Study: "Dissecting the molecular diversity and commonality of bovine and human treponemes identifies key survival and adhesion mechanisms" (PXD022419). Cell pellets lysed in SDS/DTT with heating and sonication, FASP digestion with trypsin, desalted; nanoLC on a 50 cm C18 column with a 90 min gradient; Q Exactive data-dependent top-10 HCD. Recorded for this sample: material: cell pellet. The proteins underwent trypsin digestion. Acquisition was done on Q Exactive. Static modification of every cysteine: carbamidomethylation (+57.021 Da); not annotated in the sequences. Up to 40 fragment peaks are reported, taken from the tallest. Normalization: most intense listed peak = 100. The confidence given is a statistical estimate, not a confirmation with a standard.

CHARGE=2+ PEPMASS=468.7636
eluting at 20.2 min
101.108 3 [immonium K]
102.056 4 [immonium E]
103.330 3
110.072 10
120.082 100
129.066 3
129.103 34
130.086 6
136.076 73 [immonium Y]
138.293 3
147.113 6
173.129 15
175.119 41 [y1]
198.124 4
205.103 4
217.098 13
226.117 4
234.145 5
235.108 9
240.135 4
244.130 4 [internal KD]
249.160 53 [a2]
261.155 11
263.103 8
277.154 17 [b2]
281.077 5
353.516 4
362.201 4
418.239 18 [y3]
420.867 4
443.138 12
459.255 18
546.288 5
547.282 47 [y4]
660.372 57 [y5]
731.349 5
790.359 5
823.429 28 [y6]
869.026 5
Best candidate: IYIEKDR [secure]
PTMs: none; Elemental formula: C42H69N11O13; Calculated monoisotopic mass: 935.5076 Da; Precursor mass error: +5.3 ppm; Bonds covered: 5 of 6; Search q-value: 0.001; Measured neutral mass: 935.513 Da; Residues the ladder does not order: K5-D6
Probably mixed in: FDESPTNK, charge 2, m/z 469.22; its peaks: y1 147.11, y2 261.16, b2 263.10, y3 362.20, y4 459.26, y5 546.29, y7 790.36